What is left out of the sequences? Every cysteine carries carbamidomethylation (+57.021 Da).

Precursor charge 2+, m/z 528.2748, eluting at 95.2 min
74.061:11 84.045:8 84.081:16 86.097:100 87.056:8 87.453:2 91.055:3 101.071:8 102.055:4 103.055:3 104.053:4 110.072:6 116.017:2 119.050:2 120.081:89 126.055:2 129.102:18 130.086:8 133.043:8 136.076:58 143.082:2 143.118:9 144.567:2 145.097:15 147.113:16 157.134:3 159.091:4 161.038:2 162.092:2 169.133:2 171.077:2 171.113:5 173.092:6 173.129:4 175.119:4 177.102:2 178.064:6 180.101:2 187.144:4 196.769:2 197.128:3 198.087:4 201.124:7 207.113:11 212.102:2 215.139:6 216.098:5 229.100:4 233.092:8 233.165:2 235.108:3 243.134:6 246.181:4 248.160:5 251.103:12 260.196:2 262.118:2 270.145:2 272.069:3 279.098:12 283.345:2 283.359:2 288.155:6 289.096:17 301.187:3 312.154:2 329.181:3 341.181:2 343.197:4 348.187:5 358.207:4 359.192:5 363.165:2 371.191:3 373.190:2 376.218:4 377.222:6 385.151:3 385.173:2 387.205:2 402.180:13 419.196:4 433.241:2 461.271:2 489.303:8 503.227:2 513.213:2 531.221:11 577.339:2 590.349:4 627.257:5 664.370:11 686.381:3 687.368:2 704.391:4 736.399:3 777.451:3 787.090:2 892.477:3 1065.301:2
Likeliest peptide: YDISSLMVK
Estimated confidence: high, 99%
Other possibilities: nothing close
Modifications: none
Theoretical neutral mass: 1054.5369 Da
Mass error: -1.7 ppm
Species: Dicentrarchus labrax
Stretches of unproven order: S5-L6
Annotation: imm(K-NH3) = 84.081 | imm(L/I) = 86.097 | imm(M) = 104.053 | y1-H2O = 129.102 | y1-NH3 = 130.086 | imm(Y) = 136.076 | y1 = 147.113 | y2 = 246.181 | a2 = 251.103 | internal-ISS-H2O = 270.145 | b2 = 279.098 | internal-ISS = 288.155 | y3 = 377.222 | internal-SSLM = 419.196 | y5 = 577.339 | y6 = 664.370 | y7 = 777.451 | y8 = 892.477

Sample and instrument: The specimen is from Dicentrarchus labrax. Conditions of this sample: material: liver; time: 85 days of feeding. Peptides were produced with trypsin as the protease. MS instrument: Q Exactive.